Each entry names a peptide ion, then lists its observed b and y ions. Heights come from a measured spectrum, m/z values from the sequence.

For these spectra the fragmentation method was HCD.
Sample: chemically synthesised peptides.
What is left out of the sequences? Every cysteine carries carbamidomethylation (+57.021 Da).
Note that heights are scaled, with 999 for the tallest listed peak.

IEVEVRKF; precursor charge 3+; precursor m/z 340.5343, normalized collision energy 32
166.086   161 y1 / 243.134   49 b2 /
275.179   55 y4++ / 294.181   94 y2 /
339.700   31 y5++ / 389.235   79 y6++ /
450.282   198 y3 / 549.351   517 y4 /
678.393   999 y5 / 777.462   81 y6

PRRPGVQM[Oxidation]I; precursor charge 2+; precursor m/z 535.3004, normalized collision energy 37
132.102   498 y1 / 254.161   322 b2 /
279.137   310 y2 / 332.206   319 b6++ /
396.235   999 b7++ / 410.262   408 b3 /
469.753   358 b8++ / 663.405   293 b6

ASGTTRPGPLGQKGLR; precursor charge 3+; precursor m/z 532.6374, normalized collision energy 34
159.076   152 b2 / 175.119   94 y1 /
237.163   11 y4++ / 301.193   10 y5++ /
329.703   26 y6++ / 345.224   68 y3 /
364.688   9 b8++ / 413.214   19 b9++ /
434.772   13 y8++ / 463.283   10 y9++ /
469.756   19 b10++ / 473.319   53 y4 /
498.267   13 b11++ / 511.809   66 y10++ /
574.294   24 b6 / 589.859   23 y11++ /
601.378   25 y5 / 626.344   42 b13++ /
640.383   165 y12++ / 658.399   117 y6 /
690.907   173 y13++ / 711.397   66 b15++ /
719.418   999 y14++ / 728.369   47 b8 /
762.934   610 y15++ / 771.484   30 y7 /
938.505   20 b10 / 1022.611   79 y10

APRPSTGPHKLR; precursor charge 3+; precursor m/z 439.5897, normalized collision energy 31
175.119   395 y1 / 277.182   296 y4++ /
288.203   308 y2 / 325.708   552 y5++ /
334.180   161 b7++ / 354.219   319 y6++ /
404.743   112 y7++ / 416.298   999 y3 /
451.236   233 b9++ / 496.785   404 y9++ /
509.283   122 b5 / 515.283   315 b10++ /
553.357   811 y4 / 571.825   151 b11++ /
574.836   388 y10++ / 610.331   148 b6 /
623.362   841 y11++ / 650.410   280 y5 /
667.352   938 b7 / 707.431   157 y6

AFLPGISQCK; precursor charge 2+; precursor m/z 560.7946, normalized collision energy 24
147.113   2 y1 / 219.113   448 b2 /
307.143   7 y2 / 332.197   175 b3 /
395.200   807 y7++ / 429.250   2 b4 /
435.202   7 y3 / 451.742   292 y8++ /
486.271   8 b5 / 522.234   49 y4 /
599.355   15 b6 / 635.318   12 y5 /
692.340   53 y6 / 789.392   999 y7 /
902.476   76 y8